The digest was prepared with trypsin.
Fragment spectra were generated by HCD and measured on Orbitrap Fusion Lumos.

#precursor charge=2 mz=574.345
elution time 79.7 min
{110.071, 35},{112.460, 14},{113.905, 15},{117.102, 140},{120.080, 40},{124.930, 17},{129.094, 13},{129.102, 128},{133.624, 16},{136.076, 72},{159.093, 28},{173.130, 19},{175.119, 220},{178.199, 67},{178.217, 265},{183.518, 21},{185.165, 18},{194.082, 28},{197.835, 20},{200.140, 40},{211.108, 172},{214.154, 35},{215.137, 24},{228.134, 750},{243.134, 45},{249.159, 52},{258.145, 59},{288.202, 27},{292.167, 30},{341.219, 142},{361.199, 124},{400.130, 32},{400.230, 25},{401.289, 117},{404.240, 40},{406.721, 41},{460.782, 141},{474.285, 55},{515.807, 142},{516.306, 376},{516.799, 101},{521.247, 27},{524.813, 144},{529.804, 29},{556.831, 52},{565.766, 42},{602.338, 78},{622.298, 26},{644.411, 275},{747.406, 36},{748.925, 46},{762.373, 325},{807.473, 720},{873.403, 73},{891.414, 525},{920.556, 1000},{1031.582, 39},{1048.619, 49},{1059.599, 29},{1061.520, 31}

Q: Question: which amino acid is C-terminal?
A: Arginine, i.e. R.

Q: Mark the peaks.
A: 175.119 = y1+ | 288.202 = y2+ | 401.289 = y3+ | 644.411 = y5+ | 807.473 = y6+ | 404.240 = y6++ | 920.556 = y7+ | 460.782 = y7++ | 1048.619 = y8+ | 524.813 = y8++ | 228.134 = b2+ | 341.219 = b3+ | 747.406 = b6+ | 1031.582 = y8-NH3+ | 515.807 = y8-H2O++ | 211.108 = b2-NH3+ | 200.140 = a2+ | 292.167 = internal YK | 136.076 = Imm-Y

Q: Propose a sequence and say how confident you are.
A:
#1 VQIYKDLLR (0.99)

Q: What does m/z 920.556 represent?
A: The peak at m/z 920.556 comes from y7+, that is, the last 7 residues (IYKDLLR), charge 1+.

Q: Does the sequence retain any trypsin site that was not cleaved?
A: After K5; 1 in total.